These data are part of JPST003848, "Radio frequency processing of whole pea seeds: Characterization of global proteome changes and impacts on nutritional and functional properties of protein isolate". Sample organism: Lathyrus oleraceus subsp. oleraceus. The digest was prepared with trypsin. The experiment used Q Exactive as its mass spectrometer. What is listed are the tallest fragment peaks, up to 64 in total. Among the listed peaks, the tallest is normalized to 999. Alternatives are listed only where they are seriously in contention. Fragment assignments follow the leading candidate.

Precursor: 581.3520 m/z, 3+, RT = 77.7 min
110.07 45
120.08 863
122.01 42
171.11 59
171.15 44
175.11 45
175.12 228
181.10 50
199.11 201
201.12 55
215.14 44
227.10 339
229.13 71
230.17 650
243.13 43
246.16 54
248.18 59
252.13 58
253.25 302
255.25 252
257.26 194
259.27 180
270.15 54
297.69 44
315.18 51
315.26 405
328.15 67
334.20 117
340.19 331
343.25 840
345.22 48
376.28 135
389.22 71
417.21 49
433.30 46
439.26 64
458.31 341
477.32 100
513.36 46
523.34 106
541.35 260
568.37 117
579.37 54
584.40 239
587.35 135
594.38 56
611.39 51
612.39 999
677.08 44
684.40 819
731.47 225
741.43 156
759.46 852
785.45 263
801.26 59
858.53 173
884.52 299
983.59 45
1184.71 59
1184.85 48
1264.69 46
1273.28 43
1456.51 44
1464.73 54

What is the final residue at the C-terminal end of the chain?
R, that is, arginine.

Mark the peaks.
175.12 (y1) | 246.16 (y2) | 345.22 (y3) | 458.31 (y4) | 587.35 (y5) | 684.40 (y6) | 785.45 (y7) | 884.52 (y8) | 983.59 (y9) | 343.25 (b1) | 541.35 (b3) | 612.39 (b4) | 759.46 (b5) | 858.53 (b6) | 229.13 (y2-NH3) | 334.20 (y6-NH3++) | 523.34 (b3-H2O) | 594.38 (b4-H2O) | 315.26 (a1) | 513.36 (a3) | 584.40 (a4) | 731.47 (a5) | 171.11 (int(VA)) | 181.10 (int(PT-H2O)) | 199.11 (int(PT)) | 201.12 (int(VT)) | 215.14 (int(EL-CO)) | 227.10 (int(PE)) | 243.13 (int(EL)) | 252.13 (int(PTA-H2O)) | 270.15 (int(PTA)) | 328.15 (int(TPE)) | 340.19 (int(PEL)) | 417.21 (int(PTAF)) | 439.26 (int(PELV)) | 120.08 (immonium F) | 230.17 (cleaved tag)

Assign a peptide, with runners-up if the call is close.
(+229.16)-IPTAFVVTPELVAR
Estimated confidence: 0.99
Not ruled out: -

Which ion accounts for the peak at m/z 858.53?
At m/z 858.53 the ion is b6, which denotes the first 6 residues (IPTAFV), charge 1+.

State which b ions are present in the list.
b1, b3, b4, b5 and b6.

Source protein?
Eukaryotic translation initiation factor 3 subunit C (KIW84_041346, A0A9D5AR12, Pisum sativum), residues 472 to 485.